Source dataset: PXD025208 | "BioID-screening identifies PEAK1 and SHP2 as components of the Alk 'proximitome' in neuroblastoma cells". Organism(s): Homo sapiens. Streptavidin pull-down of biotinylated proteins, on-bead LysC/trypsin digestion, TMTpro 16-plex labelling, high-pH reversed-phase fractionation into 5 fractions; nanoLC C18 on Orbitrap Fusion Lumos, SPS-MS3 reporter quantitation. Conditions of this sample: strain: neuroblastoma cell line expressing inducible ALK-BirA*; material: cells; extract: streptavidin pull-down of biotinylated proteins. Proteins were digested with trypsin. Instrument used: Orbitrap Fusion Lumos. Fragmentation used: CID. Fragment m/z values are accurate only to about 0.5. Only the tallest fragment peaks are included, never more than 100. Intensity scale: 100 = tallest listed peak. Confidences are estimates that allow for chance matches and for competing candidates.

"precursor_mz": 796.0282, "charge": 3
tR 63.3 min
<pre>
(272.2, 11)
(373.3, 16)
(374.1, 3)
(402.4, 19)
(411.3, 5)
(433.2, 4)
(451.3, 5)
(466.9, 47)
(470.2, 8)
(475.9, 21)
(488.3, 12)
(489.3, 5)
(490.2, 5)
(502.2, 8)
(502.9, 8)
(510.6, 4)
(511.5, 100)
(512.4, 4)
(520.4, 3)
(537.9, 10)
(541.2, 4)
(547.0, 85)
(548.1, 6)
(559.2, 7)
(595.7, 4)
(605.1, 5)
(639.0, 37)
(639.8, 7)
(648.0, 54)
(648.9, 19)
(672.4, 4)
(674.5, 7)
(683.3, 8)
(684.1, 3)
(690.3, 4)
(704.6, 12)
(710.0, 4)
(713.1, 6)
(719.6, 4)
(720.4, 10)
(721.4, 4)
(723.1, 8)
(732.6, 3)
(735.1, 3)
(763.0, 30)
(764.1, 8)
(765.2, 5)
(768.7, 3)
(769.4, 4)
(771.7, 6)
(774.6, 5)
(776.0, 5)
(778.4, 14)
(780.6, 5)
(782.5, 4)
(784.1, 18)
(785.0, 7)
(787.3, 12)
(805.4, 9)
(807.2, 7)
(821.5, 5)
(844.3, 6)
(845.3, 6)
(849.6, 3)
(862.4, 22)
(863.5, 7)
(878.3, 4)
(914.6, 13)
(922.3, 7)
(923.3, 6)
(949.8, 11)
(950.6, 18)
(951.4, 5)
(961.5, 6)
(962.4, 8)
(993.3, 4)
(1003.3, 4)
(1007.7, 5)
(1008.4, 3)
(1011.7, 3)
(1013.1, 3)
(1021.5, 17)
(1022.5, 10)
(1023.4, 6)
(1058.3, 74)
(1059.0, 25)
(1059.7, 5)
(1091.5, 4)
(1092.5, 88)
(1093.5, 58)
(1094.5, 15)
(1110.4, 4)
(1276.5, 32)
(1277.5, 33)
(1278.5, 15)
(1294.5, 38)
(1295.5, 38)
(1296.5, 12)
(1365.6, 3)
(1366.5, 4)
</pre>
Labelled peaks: 272.2 y2, 373.3 y3, 488.3 y4, 559.2 y5, 690.3 y6, 805.4 y7, 862.4 y8, 961.5 y9, 1110.4 y10, 1294.5 y12, 648.0 y12 2+, 1365.6 y13, 683.3 y13 2+, 520.4 b2, 720.4 b4, 821.5 b5, 950.6 b6, 475.9 b6 2+, 1021.5 b7, 1092.5 b8, 639.0 b10 2+, 763.0 b12 2+, 914.6 b15 2+, 949.8 b16 2+, 1058.3 b18 2+, 470.2 y4-H2O, 541.2 y5-H2O, 787.3 y7-H2O, 844.3 y8-H2O, 502.2 b2-H2O, 704.6 b11-H2O 2+, 547.0 b8 2+ or y10-H2O 2+, 374.1 y3 isotope, 489.3 y4 isotope, 721.4 b4 isotope, 863.5 y8 isotope, 951.4 b6 isotope, 1022.5 b7 isotope, 1093.5 b8 isotope, 1295.5 y12 isotope
Top hit: [TMTpro]-SQEATEAAPSC[Methylthio]VGDMADTPR (high)
Elemental formula: C89[13C]7H157N25[15N]2O37S3
Calculated mass: 2385.0571 Da
Mass error: +2.4 ppm
Matched intensity: 57%
Backbone bonds with an ion: 15 of 19
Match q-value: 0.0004
Taxon: Homo sapiens
Observed mass: 2385.063 Da